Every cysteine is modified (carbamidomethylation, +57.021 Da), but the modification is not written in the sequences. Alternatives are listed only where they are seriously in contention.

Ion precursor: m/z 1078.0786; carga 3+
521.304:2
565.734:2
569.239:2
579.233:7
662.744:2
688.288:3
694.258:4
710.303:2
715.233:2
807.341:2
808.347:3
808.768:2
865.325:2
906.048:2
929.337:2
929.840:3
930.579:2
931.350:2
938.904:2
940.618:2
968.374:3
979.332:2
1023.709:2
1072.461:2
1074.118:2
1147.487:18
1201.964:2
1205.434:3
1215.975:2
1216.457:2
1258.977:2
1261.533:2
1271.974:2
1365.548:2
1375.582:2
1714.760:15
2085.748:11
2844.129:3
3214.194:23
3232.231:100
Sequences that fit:
  DTDGDGVGDHCDNCPLENNPDQIDSDSDR | 0.90
Modified residues: only the fixed ones
Calculated mass: 3231.2225 Da
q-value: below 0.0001
Precursor neutral mass: 3231.214 Da
Residues whose order the peaks leave open: D1-G4, D5-C14, P15-E17, P20-Q22, S25-R29
Peak labels: y10-NH3++ 565.734; y5 579.233; y12++ 688.288; y6 694.258; y7 807.341; b17++ 929.337; b17++ iso1 929.840; y10 1147.487; y11 1261.533; y12 1375.582; y15 1714.760; b19 2085.748; y25 2844.129; parent 3232.231

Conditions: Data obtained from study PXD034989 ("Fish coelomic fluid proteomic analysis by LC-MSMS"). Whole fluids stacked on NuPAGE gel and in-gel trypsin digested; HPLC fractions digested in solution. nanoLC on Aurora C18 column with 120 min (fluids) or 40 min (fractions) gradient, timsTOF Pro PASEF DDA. Proteins were digested with trypsin. Spectra from timsTOF Pro.